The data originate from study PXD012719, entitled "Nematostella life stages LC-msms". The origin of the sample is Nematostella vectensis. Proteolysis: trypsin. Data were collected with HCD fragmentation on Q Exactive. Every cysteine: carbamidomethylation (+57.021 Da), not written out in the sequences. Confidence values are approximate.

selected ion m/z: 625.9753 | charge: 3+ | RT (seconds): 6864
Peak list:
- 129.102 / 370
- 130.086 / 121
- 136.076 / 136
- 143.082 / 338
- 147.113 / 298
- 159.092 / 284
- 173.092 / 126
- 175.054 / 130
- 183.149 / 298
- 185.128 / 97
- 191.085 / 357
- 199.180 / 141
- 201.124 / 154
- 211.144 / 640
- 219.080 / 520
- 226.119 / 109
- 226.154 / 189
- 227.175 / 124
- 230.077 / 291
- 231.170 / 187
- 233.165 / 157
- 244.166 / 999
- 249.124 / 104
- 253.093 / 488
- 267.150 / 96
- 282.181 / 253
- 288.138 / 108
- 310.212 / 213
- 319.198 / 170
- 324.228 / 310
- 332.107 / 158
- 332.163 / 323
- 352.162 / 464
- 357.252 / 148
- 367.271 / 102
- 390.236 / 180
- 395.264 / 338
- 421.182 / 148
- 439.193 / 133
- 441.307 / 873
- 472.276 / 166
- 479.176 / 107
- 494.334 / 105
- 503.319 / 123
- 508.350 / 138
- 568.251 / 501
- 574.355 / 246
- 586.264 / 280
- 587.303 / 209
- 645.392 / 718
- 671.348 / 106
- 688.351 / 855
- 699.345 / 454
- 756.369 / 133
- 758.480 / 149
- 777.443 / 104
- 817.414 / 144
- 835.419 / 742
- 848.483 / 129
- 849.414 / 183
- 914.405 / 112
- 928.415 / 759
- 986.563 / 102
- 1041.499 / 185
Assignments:
y(1) +K 147.113
y(2) +P 244.166
y(3) +L 357.252
y(4) +D 472.276
y(5) +D 587.303
y(6) +T 688.351
y(7) +F 835.419
b(2) +DH 253.093
b(3) +V 352.162
b(4) +S 439.193
b(5) +F 586.264
b(6) +I 699.345
b(7) +G 756.369
b(9) +GD 928.415
b(10) +L 1041.499
y(1)-H2O 129.102
y(1)-NH3 130.086
y(2)-H2O 226.154
y(7)-H2O 817.414
b(4)-H2O 421.182
b(5)-H2O 568.251
a(6) 671.348
LP-CO internal 183.149
LP internal 211.144
GGD internal 230.077
FT internal 249.124
TDD internal 332.107
FTDD internal 479.176
Interpretation: DHVSFIGGDLFTDDLPK [99%]
Mods: none
Precursor mass error: -0.5 ppm
Explained intensity: 54%
Backbone bonds with an ion: 14 of 16
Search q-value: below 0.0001
Protein: Acetylserotonin O-methyltransferase (NEMVEDRAFT_v1g179511, A7RLU9)
Location: 234-250
Species: Nematostella vectensis
Order not fixed by the main ion series: D1-H2, G8-D9